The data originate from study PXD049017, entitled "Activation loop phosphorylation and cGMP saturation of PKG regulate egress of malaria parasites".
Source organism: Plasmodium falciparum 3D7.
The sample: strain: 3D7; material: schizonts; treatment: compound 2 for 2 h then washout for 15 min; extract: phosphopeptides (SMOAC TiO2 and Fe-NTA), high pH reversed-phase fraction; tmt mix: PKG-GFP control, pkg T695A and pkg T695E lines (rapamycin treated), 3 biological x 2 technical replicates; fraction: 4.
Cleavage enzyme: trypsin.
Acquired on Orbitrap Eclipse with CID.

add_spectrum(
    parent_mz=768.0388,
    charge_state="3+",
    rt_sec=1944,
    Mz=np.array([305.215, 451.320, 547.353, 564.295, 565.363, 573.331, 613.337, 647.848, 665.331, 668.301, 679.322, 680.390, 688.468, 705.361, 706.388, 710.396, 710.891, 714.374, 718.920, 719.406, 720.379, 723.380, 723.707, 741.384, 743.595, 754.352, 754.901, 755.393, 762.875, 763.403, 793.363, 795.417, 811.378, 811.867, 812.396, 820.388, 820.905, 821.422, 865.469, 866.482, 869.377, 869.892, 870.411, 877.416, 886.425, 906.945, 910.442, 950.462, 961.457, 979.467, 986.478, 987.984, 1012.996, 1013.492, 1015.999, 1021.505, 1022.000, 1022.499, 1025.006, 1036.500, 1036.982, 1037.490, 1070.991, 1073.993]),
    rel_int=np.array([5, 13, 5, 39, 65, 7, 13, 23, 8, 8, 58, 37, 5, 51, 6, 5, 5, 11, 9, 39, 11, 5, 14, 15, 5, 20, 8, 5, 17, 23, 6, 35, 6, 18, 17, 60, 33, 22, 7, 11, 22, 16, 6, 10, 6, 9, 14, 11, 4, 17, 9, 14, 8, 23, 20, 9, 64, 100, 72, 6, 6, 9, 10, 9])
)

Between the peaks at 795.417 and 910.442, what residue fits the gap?
The residue matching the gap of 115.025 is aspartate (D), residue mass 115.027.

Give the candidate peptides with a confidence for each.
(tmtpro)-SGDDNK(tmtpro)S(ph)DDDNK(tmtpro)
Confidence: 99%
Alternatives: none

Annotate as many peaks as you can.
mz,ion
305.22,intact tag
451.32,y1+
547.35,y2-H2O+
564.30,b3+
565.36,y2+
613.34,b6++
647.85,b7-H3PO4++
679.32,b4+
680.39,y3+
705.36,b8-H3PO4++
706.39,y7-H3PO4++
754.35,b8++
762.88,b9-H3PO4++
763.40,y8-H3PO4++
793.36,b5+
795.42,y4+
811.87,b9++
812.40,y8++
820.39,b10-H3PO4++
869.38,b10++
877.42,b11-H3PO4++
906.95,y11-H3PO4++
910.44,y5+
979.47,y6-H3PO4+

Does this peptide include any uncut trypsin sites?
Yes, 1; the enzyme did not cut after K6.

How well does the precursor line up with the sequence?
theoretical_mz=768.0387; error=+0.1 ppm.

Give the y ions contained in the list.
y1, y2, y3, y4, y5 and y8.